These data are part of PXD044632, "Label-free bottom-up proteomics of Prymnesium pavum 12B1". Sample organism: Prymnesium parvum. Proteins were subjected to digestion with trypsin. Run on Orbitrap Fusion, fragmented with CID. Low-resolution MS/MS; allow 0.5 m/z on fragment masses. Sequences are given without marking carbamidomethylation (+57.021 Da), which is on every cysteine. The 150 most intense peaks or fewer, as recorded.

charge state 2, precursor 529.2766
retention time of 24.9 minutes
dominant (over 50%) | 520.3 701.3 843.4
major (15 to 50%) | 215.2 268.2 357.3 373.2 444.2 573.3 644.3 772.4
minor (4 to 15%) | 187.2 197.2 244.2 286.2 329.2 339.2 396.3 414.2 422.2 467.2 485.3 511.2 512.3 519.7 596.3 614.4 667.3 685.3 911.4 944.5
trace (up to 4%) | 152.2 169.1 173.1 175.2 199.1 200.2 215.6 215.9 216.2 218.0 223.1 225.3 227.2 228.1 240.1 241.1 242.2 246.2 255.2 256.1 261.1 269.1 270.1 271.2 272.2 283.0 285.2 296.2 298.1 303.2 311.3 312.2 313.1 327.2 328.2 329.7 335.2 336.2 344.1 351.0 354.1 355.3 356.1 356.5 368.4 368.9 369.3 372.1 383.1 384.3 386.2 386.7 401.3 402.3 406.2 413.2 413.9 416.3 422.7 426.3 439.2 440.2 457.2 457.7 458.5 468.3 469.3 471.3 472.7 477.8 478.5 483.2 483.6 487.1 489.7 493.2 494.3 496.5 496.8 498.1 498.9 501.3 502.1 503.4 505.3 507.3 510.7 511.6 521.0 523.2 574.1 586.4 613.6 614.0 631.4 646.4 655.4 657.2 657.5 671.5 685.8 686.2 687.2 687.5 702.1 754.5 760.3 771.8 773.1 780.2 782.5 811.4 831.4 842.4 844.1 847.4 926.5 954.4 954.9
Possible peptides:
- LTAAGAEAPEK (near certain, 99%)
Modified residues: none
Explained intensity: 81%
Bond coverage: 9 of 10
Taxon: Prymnesium parvum
Residues whose order the peaks leave open: P9-E10
Ions assigned: 187.2 [a2]; 197.2 [b2-18]; 215.2 [b2]; 268.2 [b3-18]; 286.2 [b3]; 329.2 [a4]; 339.2 [b4-18]; 357.3 [b4]; 373.2 [y3]; 386.2 [a5]; 396.3 [b5-18]; 414.2 [b5]; 422.2 [y9^2+]; 444.2 [y4]; 467.2 [b6-18]; 468.3 [b6-18 M+1]; 472.7 [y10^2+]; 485.3 [b6]; 520.3 [precursor-18^2+]; 573.3 [y5]; 574.1 [y5 M+1]; 596.3 [b7-18]; 614.4 [b7]; 644.3 [y6]; 667.3 [b8-18]; 685.3 [b8]; 701.3 [y7]; 772.4 [y8]; 843.4 [y9]; 911.4 [b10]; 944.5 [y10]